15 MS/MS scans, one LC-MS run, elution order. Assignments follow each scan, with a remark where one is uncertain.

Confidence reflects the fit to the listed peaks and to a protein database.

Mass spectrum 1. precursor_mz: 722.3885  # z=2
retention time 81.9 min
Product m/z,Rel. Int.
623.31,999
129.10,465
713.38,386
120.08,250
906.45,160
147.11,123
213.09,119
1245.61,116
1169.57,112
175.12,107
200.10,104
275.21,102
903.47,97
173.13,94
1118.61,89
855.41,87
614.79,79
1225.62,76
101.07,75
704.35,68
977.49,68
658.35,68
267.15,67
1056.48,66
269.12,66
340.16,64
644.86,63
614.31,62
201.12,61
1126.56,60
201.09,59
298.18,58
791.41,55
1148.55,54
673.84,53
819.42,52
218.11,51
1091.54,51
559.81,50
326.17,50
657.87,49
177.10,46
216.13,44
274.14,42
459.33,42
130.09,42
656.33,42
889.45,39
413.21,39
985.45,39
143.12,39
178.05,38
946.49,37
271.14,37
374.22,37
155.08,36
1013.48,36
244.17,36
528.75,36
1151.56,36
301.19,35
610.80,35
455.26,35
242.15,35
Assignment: (+26.02)-EGISKDEAEALKK, probability 0.70; alternatively other, probability 0.30
Peaks accounted for: 147.11 [y1 +K], 275.21 [y2 +K], 459.33 [y4 +AL], 903.47 [y8], 1118.61 [y10 +SK], 559.81 [y10²⁺], 644.86 [y12²⁺ +GI], 213.09 [b2 +(+26.02)-EG], 326.17 [b3 +I], 413.21 [b4 +S], 656.33 [b6 +KD], 985.45 [b9 +EAE], 1056.48 [b10 +A], 528.75 [b10²⁺], 1169.57 [b11 +L], 129.10 [y1-H2O], 130.09 [y1-NH3], 1151.56 [b11-H2O], 298.18 [a3], 713.38 [prec-H2O²⁺]

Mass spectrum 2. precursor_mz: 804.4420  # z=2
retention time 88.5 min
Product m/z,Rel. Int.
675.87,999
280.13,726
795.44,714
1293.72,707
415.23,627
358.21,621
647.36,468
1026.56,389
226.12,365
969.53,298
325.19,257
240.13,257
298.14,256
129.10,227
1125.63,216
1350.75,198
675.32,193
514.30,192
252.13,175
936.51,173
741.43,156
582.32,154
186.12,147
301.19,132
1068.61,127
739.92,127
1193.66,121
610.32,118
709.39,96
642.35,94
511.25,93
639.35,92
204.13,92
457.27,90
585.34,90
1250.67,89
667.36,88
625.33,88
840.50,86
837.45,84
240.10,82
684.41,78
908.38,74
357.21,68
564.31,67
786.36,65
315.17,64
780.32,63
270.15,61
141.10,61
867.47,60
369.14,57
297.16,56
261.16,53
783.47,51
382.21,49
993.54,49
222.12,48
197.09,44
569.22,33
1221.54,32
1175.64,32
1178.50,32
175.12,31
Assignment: no peptide assigned

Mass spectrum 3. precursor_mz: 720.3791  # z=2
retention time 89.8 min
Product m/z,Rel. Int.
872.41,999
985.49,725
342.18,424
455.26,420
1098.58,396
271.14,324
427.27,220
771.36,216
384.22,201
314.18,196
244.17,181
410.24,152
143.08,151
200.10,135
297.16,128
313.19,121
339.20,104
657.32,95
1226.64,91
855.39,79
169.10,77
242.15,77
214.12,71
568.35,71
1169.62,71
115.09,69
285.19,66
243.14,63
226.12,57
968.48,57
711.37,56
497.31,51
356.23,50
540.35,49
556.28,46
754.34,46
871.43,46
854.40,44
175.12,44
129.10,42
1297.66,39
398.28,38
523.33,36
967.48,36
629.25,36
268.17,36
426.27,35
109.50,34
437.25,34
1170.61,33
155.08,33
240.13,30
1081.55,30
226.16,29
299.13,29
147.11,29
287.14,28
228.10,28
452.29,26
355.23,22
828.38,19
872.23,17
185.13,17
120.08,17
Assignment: AAAGALITNTN(-17.03)SQPK, probability 0.60; alternatively AAAGALITNTNSQ(-17.03)PK, probability 0.10; alternatively other, probability 0.30
Same sequence; the site is what is uncertain.
Peaks accounted for (first sequence): 147.11 [y1 +K], 244.17 [y2 +P], 657.32 [y6], 771.36 [y7 +N], 872.41 [y8 +T], 985.49 [y9 +I], 1098.58 [y10 +L], 1169.62 [y11 +A], 1226.64 [y12 +G], 1297.66 [y13 +A], 143.08 [b2 +AA], 214.12 [b3 +A], 271.14 [b4 +G], 342.18 [b5 +A], 455.26 [b6 +L], 568.35 [b7 +I], 129.10 [y1-H2O], 226.16 [y2-H2O], 754.34 [y7-NH3], 854.40 [y8-H2O], 855.39 [y8-NH3], 967.48 [y9-H2O], 1081.55 [y10-NH3], 437.25 [b6-H2O], 115.09 [a2], 243.14 [a4], 314.18 [a5], 427.27 [a6], 540.35 [a7], 711.37 [prec-H2O²⁺], 185.13 [int AL], 200.10 [int AAG], 226.12 [int QP], 242.15 [int GAL], 313.19 [int AGAL], 355.23 [int GALI]

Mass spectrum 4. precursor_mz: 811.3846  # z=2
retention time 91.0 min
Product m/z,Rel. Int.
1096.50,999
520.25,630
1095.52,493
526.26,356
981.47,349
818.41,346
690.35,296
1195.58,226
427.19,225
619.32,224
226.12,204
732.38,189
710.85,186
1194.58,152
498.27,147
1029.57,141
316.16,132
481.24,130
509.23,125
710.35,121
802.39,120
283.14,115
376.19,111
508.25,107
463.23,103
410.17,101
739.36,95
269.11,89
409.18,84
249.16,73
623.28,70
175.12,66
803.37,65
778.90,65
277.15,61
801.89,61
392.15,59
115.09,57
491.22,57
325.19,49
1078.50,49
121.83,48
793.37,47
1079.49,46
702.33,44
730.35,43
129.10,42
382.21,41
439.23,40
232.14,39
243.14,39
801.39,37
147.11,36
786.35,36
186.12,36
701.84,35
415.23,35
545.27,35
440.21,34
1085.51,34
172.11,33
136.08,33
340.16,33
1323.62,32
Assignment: SGGPQVN(+0.98)YQAVGSGSGR, probability 0.80; alternatively SGGPQVNYQAVGSGSGR as its M+1 isotope, probability 0.15
The extra dalton could be deamidation or an isotope peak.
Peaks accounted for (first sequence): 175.12 [y1 +R], 232.14 [y2 +G], 376.19 [y4 +GS], 463.23 [y5 +S], 520.25 [y6 +G], 619.32 [y7 +V], 690.35 [y8 +A], 818.41 [y9 +Q], 981.47 [y10 +Y], 1096.50 [y11 +N(+0.98)], 1195.58 [y12 +V], 1323.62 [y13 +Q], 710.85 [y14²⁺ +P], 739.36 [y15²⁺ +G], 427.19 [b5], 526.26 [b6 +V], 801.39 [y9-NH3], 701.84 [y14-H2O²⁺], 702.33 [y14-NH3²⁺], 730.35 [y15-H2O²⁺], 409.18 [b5-H2O], 410.17 [b5-NH3], 508.25 [b6-H2O], 509.23 [b6-NH3], 623.28 [b7-H2O], 786.35 [b8-H2O], 498.27 [a6], 226.12 [int PQ], 283.14 [int GPQ], 325.19 [int PQV], 340.16 [int GGPQ], 382.21 [int GPQV], 440.21 [int PQVN(+0.98)], 136.08 [imm Y]

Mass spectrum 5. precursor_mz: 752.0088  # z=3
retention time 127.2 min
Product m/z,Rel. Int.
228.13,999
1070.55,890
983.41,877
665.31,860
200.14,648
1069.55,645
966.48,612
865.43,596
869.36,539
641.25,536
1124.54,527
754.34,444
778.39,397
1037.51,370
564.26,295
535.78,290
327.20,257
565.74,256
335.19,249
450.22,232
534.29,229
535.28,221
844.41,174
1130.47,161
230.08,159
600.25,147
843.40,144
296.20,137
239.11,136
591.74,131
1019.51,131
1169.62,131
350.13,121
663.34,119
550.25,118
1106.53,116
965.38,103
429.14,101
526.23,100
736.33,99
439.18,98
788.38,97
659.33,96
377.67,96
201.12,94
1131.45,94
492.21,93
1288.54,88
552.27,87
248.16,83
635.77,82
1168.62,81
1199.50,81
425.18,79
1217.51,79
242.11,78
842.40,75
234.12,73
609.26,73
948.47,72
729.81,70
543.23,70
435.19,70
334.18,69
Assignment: HTDATDIDNFSATSITNN(+0.98)STK, probability 0.95
Theoretical neutral mass: 2253.0033 Da
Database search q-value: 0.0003
Peaks accounted for: 248.16 [y2 +TK], 335.19 [y3 +S], 450.22 [y4 +N(+0.98)], 564.26 [y5 +N], 665.31 [y6 +T], 778.39 [y7 +I], 865.43 [y8 +S], 966.48 [y9 +T], 1037.51 [y10 +A], 1124.54 [y11 +S], 239.11 [b2 +HT], 425.18 [b4 +DA], 526.23 [b5 +T], 641.25 [b6 +D], 754.34 [b7 +I], 377.67 [b7²⁺], 869.36 [b8 +D], 435.19 [b8²⁺], 983.41 [b9 +N], 492.21 [b9²⁺], 1130.47 [b10 +F], 565.74 [b10²⁺], 1217.51 [b11 +S], 609.26 [b11²⁺], 1288.54 [b12 +A], 948.47 [y9-H2O], 1019.51 [y10-H2O], 1106.53 [y11-H2O], 736.33 [b7-H2O], 1199.50 [b11-H2O], 600.25 [b11-H2O²⁺], 635.77 [b12-H2O²⁺], 729.81 [b14-H2O²⁺], 201.12 [int SI], 230.08 [int DN]

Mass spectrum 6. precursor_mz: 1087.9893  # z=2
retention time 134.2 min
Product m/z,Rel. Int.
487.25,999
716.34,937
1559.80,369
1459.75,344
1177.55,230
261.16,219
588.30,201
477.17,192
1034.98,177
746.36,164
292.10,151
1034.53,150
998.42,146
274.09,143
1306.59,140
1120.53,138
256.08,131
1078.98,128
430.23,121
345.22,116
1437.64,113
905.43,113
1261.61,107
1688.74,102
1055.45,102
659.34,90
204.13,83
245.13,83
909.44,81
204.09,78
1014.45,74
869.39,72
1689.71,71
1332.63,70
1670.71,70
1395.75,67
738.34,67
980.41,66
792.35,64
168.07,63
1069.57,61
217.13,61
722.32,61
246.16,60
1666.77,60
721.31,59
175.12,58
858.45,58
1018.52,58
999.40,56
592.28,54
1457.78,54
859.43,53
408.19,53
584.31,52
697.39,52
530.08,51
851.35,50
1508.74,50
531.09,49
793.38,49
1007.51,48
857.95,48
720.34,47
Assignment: FPYTTQMEGPNYSATPEGK(+57.02), probability 0.55; alternatively FPYTTQMEGPNYSATPE(+57.02)GK, probability 0.15; alternatively other, probability 0.30
Same sequence; the site is what is uncertain.
Peaks accounted for (first sequence): 204.13 [y1 +K(+57.02)], 261.16 [y2 +G], 487.25 [y4 +PE], 588.30 [y5 +T], 659.34 [y6 +A], 746.36 [y7 +S], 909.44 [y8 +Y], 1120.53 [y10 +PN], 1177.55 [y11 +G], 1306.59 [y12 +E], 1437.64 [y13 +M], 1014.45 [y18²⁺], 245.13 [b2 +FP], 408.19 [b3 +Y], 738.34 [b6 +TTQ], 869.39 [b7 +M], 998.42 [b8 +E], 1055.45 [b9 +G], 1688.74 [b15], 592.28 [b5-H2O], 720.34 [b6-H2O], 721.31 [b6-NH3], 980.41 [b8-H2O], 1670.71 [b15-H2O], 217.13 [a2], 1078.98 [prec-H2O²⁺], 722.32 [int PYTTQM]

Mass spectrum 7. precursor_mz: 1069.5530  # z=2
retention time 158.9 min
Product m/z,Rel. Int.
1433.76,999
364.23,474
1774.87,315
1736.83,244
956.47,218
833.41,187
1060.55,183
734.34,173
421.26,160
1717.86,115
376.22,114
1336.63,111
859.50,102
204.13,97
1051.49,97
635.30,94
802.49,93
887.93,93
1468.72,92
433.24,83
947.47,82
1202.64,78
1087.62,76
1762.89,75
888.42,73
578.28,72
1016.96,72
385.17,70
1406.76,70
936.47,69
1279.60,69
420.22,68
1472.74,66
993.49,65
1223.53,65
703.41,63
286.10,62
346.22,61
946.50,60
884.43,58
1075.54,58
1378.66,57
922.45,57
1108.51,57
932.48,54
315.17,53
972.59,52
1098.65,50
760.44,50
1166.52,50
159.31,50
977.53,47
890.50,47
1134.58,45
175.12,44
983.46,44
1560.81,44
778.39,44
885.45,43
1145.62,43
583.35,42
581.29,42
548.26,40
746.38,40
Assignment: LLHPE(+57.02)LVIDDASSLSDTQK, probability 0.70; alternatively other, probability 0.30
Peaks accounted for: 376.22 [y3 +TQK], 578.28 [y5 +SD], 778.39 [y7 +SL], 936.47 [y9 +AS], 1051.49 [y10 +D], 1166.52 [y11 +D], 1279.60 [y12 +I], 1378.66 [y13 +V], 746.38 [y14²⁺ +L], 1774.87 [y16 +PE(+57.02)], 956.47 [y17²⁺ +H], 364.23 [b3 +LLH], 760.44 [b6 +PE(+57.02)L], 859.50 [b7 +V], 972.59 [b8 +I], 1087.62 [b9 +D], 1202.64 [b10 +D], 1560.81 [b14], 1762.89 [b16 +SD], 932.48 [b17²⁺ +T], 947.47 [y17-H2O²⁺], 346.22 [b3-H2O], 1060.55 [prec-H2O²⁺]

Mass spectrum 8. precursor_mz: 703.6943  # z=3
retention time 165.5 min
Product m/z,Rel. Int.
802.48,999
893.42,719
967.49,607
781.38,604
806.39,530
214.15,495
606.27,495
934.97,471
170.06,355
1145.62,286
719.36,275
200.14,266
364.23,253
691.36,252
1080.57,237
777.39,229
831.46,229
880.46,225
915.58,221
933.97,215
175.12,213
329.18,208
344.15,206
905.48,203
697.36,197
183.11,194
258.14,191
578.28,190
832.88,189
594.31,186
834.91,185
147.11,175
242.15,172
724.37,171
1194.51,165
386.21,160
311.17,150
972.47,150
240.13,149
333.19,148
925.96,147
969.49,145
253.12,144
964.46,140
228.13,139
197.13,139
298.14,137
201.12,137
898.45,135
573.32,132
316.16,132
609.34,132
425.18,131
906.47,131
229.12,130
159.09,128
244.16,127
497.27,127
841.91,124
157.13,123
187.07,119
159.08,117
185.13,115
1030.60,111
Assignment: LLHPELVIDDASSLSDT(+27.99)QK, probability 0.40; alternatively LLHPELVIDDASSLS(+27.99)DTQK, probability 0.40; alternatively LLHPELVIDDASS(+27.99)LSDTQK, probability 0.05
Same sequence; the site is what is uncertain.
Peaks accounted for (first sequence): 147.11 [y1 +K], 606.27 [y5], 719.36 [y6 +L], 806.39 [y7 +S], 893.42 [y8 +S], 964.46 [y9 +A], 1194.51 [y11 +DD], 364.23 [b3 +LLH], 802.48 [b7], 915.58 [b8 +I], 1030.60 [b9 +D], 1145.62 [b10 +D], 573.32 [b10²⁺], 258.14 [y2-NH3], 386.21 [y3-H2O], 344.15 [int IDD]

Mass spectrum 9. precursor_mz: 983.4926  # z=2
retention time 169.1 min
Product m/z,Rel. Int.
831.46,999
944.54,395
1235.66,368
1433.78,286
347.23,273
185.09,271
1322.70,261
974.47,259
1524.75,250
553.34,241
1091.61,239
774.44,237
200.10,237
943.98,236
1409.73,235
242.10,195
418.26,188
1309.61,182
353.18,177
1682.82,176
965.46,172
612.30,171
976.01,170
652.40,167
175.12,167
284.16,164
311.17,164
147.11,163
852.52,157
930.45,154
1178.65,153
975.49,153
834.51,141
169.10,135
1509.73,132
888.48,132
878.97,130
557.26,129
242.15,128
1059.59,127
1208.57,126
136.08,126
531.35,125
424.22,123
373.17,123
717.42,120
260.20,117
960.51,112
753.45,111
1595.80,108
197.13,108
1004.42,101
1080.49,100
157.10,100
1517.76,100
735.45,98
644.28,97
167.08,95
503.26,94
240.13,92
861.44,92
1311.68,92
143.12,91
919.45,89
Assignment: (+42.01)-AAVSADSSGSFIGGGELASLK, probability 0.80; alternatively other, probability 0.20
Peaks accounted for: 147.11 [y1 +K], 260.20 [y2 +L], 347.23 [y3 +S], 418.26 [y4 +A], 531.35 [y5 +L], 717.42 [y7 +GE], 774.44 [y8 +G], 831.46 [y9 +G], 944.54 [y10 +I], 1091.61 [y11 +F], 1178.65 [y12 +S], 1235.66 [y13 +G], 1322.70 [y14 +S], 1409.73 [y15 +S], 1524.75 [y16 +D], 1595.80 [y17 +A], 1682.82 [y18 +S], 185.09 [b2 +(+42.01)-AA], 284.16 [b3 +V], 557.26 [b6 +SAD], 167.08 [b2-H2O], 353.18 [b4-H2O], 424.22 [b5-H2O], 1004.42 [b11-H2O], 157.10 [a2], 373.17 [int VSAD]

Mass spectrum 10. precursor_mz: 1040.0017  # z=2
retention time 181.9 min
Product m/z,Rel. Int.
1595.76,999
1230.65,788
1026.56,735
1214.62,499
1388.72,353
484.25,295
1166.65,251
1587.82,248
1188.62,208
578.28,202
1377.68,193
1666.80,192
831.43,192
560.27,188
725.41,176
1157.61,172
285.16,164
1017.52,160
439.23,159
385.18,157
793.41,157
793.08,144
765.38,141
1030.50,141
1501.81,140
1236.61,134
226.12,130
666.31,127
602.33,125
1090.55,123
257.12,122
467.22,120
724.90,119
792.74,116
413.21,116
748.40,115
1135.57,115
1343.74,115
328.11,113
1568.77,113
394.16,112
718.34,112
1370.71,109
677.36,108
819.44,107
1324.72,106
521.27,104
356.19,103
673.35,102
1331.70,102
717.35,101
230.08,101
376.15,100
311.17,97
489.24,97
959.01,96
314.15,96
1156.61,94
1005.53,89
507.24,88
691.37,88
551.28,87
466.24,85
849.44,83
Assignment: VGQQAPDFTAT(+27.99)AVVDQEFK, probability 0.35; alternatively other, probability 0.65
Peaks accounted for: 551.28 [y4], 666.31 [y5 +D], 765.38 [y6 +V], 1135.57 [y10], 1236.61 [y11 +T], 1595.76 [y14 +PDF], 1666.80 [y15 +A], 285.16 [b3 +VGQ], 413.21 [b4 +Q], 484.25 [b5 +A], 466.24 [b5-H2O], 467.22 [b5-NH3], 314.15 [int GQQ], 385.18 [int GQQA]

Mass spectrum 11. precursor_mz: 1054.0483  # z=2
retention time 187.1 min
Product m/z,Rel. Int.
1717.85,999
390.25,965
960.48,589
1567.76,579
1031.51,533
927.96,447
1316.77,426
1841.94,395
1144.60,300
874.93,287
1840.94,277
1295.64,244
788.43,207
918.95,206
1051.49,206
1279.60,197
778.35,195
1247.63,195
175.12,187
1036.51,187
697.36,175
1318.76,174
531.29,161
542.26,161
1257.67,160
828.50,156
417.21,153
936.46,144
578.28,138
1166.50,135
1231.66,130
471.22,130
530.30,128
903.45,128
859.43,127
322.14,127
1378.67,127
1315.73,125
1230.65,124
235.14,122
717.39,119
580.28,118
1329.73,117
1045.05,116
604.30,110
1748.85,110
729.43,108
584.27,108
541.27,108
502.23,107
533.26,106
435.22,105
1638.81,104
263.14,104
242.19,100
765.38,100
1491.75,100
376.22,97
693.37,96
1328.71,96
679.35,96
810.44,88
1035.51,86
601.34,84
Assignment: (+26.02)-LLHPELVIDDASSLSDTQK, probability 0.80; alternatively other, probability 0.20
Peaks accounted for: 376.22 [y3 +TQK], 578.28 [y5 +SD], 936.46 [y9], 1051.49 [y10 +D], 1166.50 [y11 +D], 1279.60 [y12 +I], 1378.67 [y13 +V], 1491.75 [y14 +L], 1717.85 [y16 +PE], 859.43 [y16²⁺], 927.96 [y17²⁺ +H], 390.25 [b3 +(+26.02)-LLH], 729.43 [b6 +PEL], 828.50 [b7 +V], 1329.73 [b12], 918.95 [y17-H2O²⁺], 1045.05 [prec-H2O²⁺]

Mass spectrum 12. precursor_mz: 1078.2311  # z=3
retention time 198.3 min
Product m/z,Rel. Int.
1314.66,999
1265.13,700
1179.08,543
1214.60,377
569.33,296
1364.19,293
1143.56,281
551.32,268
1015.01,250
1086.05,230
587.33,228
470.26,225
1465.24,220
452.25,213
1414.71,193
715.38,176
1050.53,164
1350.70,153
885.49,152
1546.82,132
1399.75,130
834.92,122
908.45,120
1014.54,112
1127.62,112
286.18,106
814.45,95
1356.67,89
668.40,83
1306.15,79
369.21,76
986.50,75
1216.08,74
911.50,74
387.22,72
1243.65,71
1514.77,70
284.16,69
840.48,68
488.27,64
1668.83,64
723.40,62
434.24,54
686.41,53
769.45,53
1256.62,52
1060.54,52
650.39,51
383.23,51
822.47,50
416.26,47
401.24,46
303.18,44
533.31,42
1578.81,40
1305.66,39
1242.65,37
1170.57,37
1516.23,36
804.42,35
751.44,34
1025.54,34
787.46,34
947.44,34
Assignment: SVVTTVVTAADAAGRFLSQNDLEAVQGNIQR as its M+2 isotope, probability 0.95
Theoretical neutral mass: 3229.6691 Da
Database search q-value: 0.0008
Peaks accounted for: 303.18 [y2 +QR], 416.26 [y3 +I], 715.38 [y6 +QGN], 814.45 [y7 +V], 885.49 [y8 +A], 1014.54 [y9 +E], 1127.62 [y10 +L], 1242.65 [y11 +D], 1356.67 [y12 +N], 286.18 [b3 +SVV], 387.22 [b4 +T], 488.27 [b5 +T], 587.33 [b6 +V], 686.41 [b7 +V], 787.46 [b8 +T], 1243.65 [b14], 1399.75 [b15 +R], 1546.82 [b16 +F], 369.21 [b4-H2O], 470.26 [b5-H2O], 569.33 [b6-H2O], 668.40 [b7-H2O], 769.45 [b8-H2O], 840.48 [b9-H2O], 986.50 [b20-NH3²⁺], 401.24 [int VVTT]

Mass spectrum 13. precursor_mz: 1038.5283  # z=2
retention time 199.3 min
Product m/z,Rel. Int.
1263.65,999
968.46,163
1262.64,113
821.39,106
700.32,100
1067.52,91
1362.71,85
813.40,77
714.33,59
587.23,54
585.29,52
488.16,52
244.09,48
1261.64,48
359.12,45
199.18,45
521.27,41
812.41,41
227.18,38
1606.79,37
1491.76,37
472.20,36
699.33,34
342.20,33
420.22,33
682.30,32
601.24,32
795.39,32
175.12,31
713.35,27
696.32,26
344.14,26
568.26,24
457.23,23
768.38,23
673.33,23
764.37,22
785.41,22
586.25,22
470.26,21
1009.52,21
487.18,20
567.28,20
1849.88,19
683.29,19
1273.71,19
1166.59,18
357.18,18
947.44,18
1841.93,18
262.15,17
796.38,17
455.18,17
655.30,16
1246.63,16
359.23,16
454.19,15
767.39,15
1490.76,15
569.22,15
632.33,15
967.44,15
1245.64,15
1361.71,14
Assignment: LIDQDQ(+0.98)VPVVFGGWTSASR, probability 0.99
Theoretical neutral mass: 2075.0324 Da
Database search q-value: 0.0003
Peaks accounted for: 175.12 [y1 +R], 262.15 [y2 +S], 420.22 [y4 +SA], 521.27 [y5 +T], 764.37 [y7 +GW], 821.39 [y8 +G], 968.46 [y9 +F], 1067.52 [y10 +V], 1166.59 [y11 +V], 1263.65 [y12 +P], 632.33 [y12²⁺], 1362.71 [y13 +V], 1491.76 [y14 +Q(+0.98)], 1606.79 [y15 +D], 1849.88 [y17 +DQ], 227.18 [b2 +LI], 342.20 [b3 +D], 470.26 [b4 +Q], 585.29 [b5 +D], 714.33 [b6 +Q(+0.98)], 813.40 [b7 +V], 1009.52 [b9 +PV], 1245.64 [y12-H2O], 1246.63 [y12-NH3], 567.28 [b5-H2O], 568.26 [b5-NH3], 696.32 [b6-H2O], 795.39 [b7-H2O], 796.38 [b7-NH3], 199.18 [a2], 244.09 [int DQ], 344.14 [int DQ(+0.98)V], 357.18 [int IDQ], 359.12 [int DQD], 472.20 [int IDQD], 488.16 [int DQDQ(+0.98)]

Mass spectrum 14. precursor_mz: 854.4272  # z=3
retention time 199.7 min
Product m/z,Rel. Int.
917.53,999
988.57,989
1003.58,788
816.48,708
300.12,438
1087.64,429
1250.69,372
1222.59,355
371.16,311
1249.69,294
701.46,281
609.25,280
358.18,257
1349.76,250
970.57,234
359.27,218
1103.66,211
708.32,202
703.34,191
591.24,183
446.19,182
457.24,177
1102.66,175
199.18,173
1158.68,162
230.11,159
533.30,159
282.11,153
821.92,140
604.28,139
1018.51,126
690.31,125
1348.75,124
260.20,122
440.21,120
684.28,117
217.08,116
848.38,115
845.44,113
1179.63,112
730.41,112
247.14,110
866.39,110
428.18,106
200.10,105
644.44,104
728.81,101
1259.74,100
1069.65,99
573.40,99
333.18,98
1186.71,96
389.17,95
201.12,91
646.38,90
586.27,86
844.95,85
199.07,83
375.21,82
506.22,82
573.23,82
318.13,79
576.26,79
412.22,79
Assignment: DTTAGYVDFGSSTTAVATN(+0.98)GATIVLK, probability 0.99
Theoretical neutral mass: 2560.2544 Da
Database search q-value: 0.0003
Peaks accounted for: 260.20 [y2 +LK], 359.27 [y3 +V], 573.40 [y5 +TI], 644.44 [y6 +A], 701.46 [y7 +G], 816.48 [y8 +N(+0.98)], 917.53 [y9 +T], 988.57 [y10 +A], 1087.64 [y11 +V], 1158.68 [y12 +A], 1259.74 [y13 +T], 217.08 [b2 +DT], 318.13 [b3 +T], 389.17 [b4 +A], 446.19 [b5 +G], 609.25 [b6 +Y], 708.32 [b7 +V], 199.07 [b2-H2O], 300.12 [b3-H2O], 371.16 [b4-H2O], 428.18 [b5-H2O], 591.24 [b6-H2O], 690.31 [b7-H2O], 230.11 [int TAG]

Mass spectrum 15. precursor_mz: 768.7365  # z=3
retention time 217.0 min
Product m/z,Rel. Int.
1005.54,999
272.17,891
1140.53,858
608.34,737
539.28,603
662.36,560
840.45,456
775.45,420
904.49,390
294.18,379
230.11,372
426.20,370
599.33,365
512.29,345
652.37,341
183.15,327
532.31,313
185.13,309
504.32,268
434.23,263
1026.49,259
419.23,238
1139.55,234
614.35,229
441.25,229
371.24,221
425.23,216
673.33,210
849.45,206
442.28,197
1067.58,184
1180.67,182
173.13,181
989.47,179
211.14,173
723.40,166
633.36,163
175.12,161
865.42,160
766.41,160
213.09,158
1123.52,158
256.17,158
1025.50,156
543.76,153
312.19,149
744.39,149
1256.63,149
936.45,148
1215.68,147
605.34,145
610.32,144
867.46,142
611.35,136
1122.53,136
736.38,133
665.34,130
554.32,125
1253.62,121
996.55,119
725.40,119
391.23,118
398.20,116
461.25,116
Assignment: ALPDGGVIINTLN(+0.98)GDQNVAFFK, probability 0.90; alternatively ALPDGGVIINTLNGDQ(+0.98)NVAFFK, probability 0.05
Same sequence; the site is what is uncertain.
Theoretical neutral mass: 2303.1798 Da
Peaks accounted for (first sequence): 294.18 [y2 +FK], 441.25 [y3 +F], 512.29 [y4 +A], 725.40 [y6 +NV], 1025.50 [y9 +GDQ], 1140.53 [y10 +N(+0.98)], 1253.62 [y11 +L], 185.13 [b2 +AL], 610.32 [b7], 723.40 [b8 +I], 1122.53 [y10-H2O], 1123.52 [y10-NH3]

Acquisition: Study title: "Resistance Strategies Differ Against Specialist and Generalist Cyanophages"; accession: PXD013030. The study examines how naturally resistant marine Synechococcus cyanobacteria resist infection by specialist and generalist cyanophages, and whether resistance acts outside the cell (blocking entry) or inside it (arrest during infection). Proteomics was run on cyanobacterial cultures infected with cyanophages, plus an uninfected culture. Sample conditions: organism: Synechococcus; treatment: cyanophage infection. Proteins were proteolysed with trypsin. Tandem mass spectra were obtained on Q Exactive by means of HCD fragmentation.